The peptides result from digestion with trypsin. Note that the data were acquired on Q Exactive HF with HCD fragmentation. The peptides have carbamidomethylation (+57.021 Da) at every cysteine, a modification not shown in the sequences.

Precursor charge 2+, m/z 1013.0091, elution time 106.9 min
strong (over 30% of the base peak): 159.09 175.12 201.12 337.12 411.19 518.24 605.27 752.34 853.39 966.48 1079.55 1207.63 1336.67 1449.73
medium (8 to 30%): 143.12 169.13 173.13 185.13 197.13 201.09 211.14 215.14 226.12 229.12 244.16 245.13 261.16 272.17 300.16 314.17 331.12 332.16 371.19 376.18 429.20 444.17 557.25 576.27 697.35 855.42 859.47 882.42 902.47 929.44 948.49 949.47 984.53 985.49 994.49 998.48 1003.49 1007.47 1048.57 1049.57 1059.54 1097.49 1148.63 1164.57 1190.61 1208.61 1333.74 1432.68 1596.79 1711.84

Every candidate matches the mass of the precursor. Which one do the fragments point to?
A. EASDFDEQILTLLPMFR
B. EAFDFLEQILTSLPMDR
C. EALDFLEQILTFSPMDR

C, i.e. EALDFLEQILTFSPMDR. Matching the b and y ions to the spectrum gives 3 for A, 4 for B and 18 for C.

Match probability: 0.99
Marked peaks: 175.12 y1; 518.24 y4; 605.27 y5; 752.34 y6; 853.39 y7; 966.48 y8; 1079.55 y9; 1207.63 y10; 1336.67 y11; 1449.73 y12; 1596.79 y13; 1711.84 y14; 948.49 y16++; 201.09 b2; 314.17 b3; 429.20 b4; 576.27 b5; 1059.54 b9; 411.19 b4-H2O; 185.13 int AL; 197.13 int LT-H2O; 201.12 int LD-CO; 215.14 int LT; 229.12 int LD; 261.16 int FL; 300.16 int ALD; 332.16 int FSP; 371.19 int LEQ